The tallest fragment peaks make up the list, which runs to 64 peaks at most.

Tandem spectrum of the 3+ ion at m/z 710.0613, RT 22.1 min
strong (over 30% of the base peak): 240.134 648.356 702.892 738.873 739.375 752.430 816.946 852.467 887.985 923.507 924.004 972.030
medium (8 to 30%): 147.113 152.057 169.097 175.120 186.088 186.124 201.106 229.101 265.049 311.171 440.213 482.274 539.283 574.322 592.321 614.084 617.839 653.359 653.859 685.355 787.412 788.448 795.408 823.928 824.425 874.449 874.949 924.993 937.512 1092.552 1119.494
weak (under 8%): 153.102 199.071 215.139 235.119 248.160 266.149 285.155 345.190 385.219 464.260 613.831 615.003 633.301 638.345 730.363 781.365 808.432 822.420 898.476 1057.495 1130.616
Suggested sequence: GKPAAAEVVASPFVPNRYVR 99%
Formula: C97H154N28O26
Calculated mass: 2127.1589 Da
Error: +1.5 ppm
Intensity explained: 60%
Backbone bonds with an ion: 11 of 19
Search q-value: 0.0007
Taxon: Caulobacter vibrioides
Measured neutral mass: 2127.162 Da
Order not fixed by the main ion series: G1-K2, P12-V19
Peak annotations:
  175.120 y1
  574.322 y9++
  617.839 y10++
  653.359 y11++
  702.892 y12++
  752.430 y13++
  816.946 y14++
  852.467 y15++
  887.985 y16++
  923.507 y17++
  972.030 y18++
  648.356 y18+++
  186.124 b2
  1130.616 y9-NH3
  808.432 y14-NH3++
  169.097 b2-NH3
  266.149 b3-NH3
  240.134 b6-NH3++
  653.859 b14-H2O++
  311.171 internal VPN
  440.213 internal PAAAE
  539.283 internal PAAAEV
  924.004 y17++ iso1

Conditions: Species: Caulobacter vibrioides NA1000. Cells lysed by pressure disruption, TCA/acetone protein precipitation, Lys-C/trypsin digestion, SCX fractionation, Fe-IMAC phosphopeptide enrichment; nano-LC C18 reversed phase, Q Exactive data-dependent MS/MS, positive mode. The sample: strain: NA1000; material: cells; genotype: wild type; time: exponential phase; medium: PYE; extract: SCX fraction, IMAC phosphopeptide enrichment. The proteins underwent trypsin digestion. Fragmentation by HCD; spectra measured on Q Exactive.